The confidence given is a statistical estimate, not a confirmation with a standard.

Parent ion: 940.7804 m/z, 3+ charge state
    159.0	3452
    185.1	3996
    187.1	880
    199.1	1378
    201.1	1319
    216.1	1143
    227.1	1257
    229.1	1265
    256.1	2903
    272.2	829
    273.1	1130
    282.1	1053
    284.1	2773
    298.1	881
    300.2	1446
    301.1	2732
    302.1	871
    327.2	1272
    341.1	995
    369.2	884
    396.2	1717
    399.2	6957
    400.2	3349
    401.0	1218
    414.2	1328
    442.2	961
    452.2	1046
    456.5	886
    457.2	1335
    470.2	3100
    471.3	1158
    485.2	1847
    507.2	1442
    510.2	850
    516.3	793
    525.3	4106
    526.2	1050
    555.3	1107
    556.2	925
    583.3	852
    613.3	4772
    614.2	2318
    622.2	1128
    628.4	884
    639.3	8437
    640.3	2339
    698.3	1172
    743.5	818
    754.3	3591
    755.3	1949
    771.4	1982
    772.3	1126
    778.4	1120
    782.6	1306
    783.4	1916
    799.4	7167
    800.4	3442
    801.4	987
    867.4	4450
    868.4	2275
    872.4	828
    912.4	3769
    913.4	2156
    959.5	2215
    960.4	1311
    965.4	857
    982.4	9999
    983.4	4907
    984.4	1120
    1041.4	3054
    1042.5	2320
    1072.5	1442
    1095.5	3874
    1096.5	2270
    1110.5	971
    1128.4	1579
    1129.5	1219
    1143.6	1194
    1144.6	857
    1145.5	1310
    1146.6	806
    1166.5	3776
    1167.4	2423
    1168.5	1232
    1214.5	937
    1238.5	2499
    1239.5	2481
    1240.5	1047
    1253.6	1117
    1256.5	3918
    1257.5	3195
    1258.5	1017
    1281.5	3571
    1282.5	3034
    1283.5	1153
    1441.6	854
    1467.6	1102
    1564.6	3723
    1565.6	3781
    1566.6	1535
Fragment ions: 185.1 is y1 +R[+10.0083] | 300.2 is y2 +D | 525.3 is y4 +PQ | 639.3 is y5 +N | 754.3 is y6 +D | 867.4 is y7 +L | 982.4 is y8 +D | 1095.5 is y9 +I | 1166.5 is y10 +A | 1281.5 is y11 +D | 1467.6 is y12 +W | 1564.6 is y13 +P | 301.1 is b2 +HY | 414.2 is b3 +L | 485.2 is b4 +A | 613.3 is b5 +Q | 799.4 is b6 +W | 912.4 is b7 +I | 1041.4 is b8 +E | 1128.4 is b9 +S | 1256.5 is b10 +Q | 282.1 is y2-H2O | 507.2 is y4-H2O | 622.2 is y5-NH3 | 965.4 is y8-NH3 | 396.2 is b3-H2O | 1110.5 is b9-H2O | 273.1 is a2 | 771.4 is a6 | 159.0 is imm(W) | 526.2 is y4 13C | 614.2 is b5 13C | 640.3 is y5 13C | 755.3 is y6 13C | 800.4 is b6 13C | 868.4 is y7 13C | 913.4 is b7 13C | 983.4 is y8 13C | 1042.5 is b8 13C | 1096.5 is y9 13C | 1129.5 is b9 13C | 1167.4 is y10 13C | 1257.5 is b10 13C | 1282.5 is y11 13C | 1565.6 is y13 13C
Proposed peptide: HYLAQWIESQPWDAIDLDNPQDR[+10.0083]
Estimated probability: 0.99
Modifications: a heavy SILAC label on R23
Monoisotopic mass: 2819.3179 Da
Mass error: +0.5 ppm
Backbone bonds with an ion: 20 of 22
Source protein: Signal transducer and activator of transcription 5A (STAT5A, P42229)
Location: 32-54
Organism: Homo sapiens
Precursor neutral mass: 2819.319 Da
Stretches of unproven order: H1-Y2, P20-Q21

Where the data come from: Taxonomy: Homo sapiens. The instrument used was Orbitrap Fusion. Low-resolution MS/MS; allow 0.5 m/z on fragment masses.